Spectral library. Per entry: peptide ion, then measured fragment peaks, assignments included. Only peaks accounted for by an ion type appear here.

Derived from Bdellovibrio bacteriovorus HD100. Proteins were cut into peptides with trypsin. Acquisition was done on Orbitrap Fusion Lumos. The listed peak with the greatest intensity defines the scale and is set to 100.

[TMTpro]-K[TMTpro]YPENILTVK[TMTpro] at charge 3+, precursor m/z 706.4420
305.2140 | 14.9 "intact tag"
341.1439 | 6.2 "int PEN"
369.2611 | 15.7 "b1^2+"
450.7926 | 34.3 "b2^2+"
451.3204 | 61.6 "y1"
454.2300 | 4.5 "int PENI"
550.3873 | 32.7 "y2"
563.8403 | 25.2 "b4^2+"
620.8615 | 100.0 "b5^2+"
651.4348 | 65.5 "y3"
677.4034 | 67.0 "b6^2+"
700.7659 | 12.7 "prec-17^3+"
733.9453 | 38.5 "b7^2+"
737.5122 | 17.6 "b1"
764.5186 | 42.0 "y4"
775.4630 | 26.3 "b8-18^2+"
784.4693 | 18.6 "b8^2+"
824.9984 | 6.9 "b9-18^2+"
877.6030 | 10.4 "y5"
900.5803 | 12.4 "b2"
980.5963 | 42.8 "b3-17"
991.6467 | 12.2 "y6"
1217.7416 | 23.2 "y8"
1240.7135 | 8.7 "b5"
1353.8030 | 5.1 "b6"
1380.7998 | 9.7 "y9"
1466.8807 | 6.1 "b7"
Estimated probability: 0.99

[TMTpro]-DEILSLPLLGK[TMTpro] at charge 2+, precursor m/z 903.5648
420.2413 | 9.9 "b1"
451.3187 | 14.0 "y1"
508.3397 | 29.7 "y2"
521.2892 | 9.3 "a2"
549.2817 | 23.4 "b2"
621.4247 | 21.7 "y3"
634.3743 | 12.0 "a3"
662.3674 | 30.6 "b3"
775.4487 | 33.7 "b4"
831.5598 | 100.0 "y5"
844.4682 | 25.4 "b5-18"
862.4824 | 40.4 "b5"
944.6435 | 14.3 "y6"
947.5688 | 5.3 "a6"
957.5554 | 32.8 "b6-18"
975.5634 | 32.6 "b6"
1031.6750 | 12.8 "y7"
1144.7648 | 9.2 "y8"
1185.7042 | 8.3 "b8"
1298.7841 | 8.2 "b9"
Estimated probability: 0.99

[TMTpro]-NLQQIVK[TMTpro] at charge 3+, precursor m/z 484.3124
305.2141 | 8.0 "intact tag"
391.2608 | 4.3 "a1"
419.2561 | 100.0 "b1"
451.3185 | 79.1 "y1"
504.3453 | 10.5 "a2"
532.3392 | 52.4 "b2"
550.3862 | 78.7 "y2"
632.4037 | 4.9 "a3"
660.3974 | 48.1 "b3"
663.4685 | 15.8 "y3"
760.4580 | 4.9 "a4"
771.4338 | 5.7 "b4-17"
774.5049 | 3.3 "y4-17"
788.4550 | 32.9 "b4"
791.5251 | 5.5 "y4"
Estimated probability: 0.99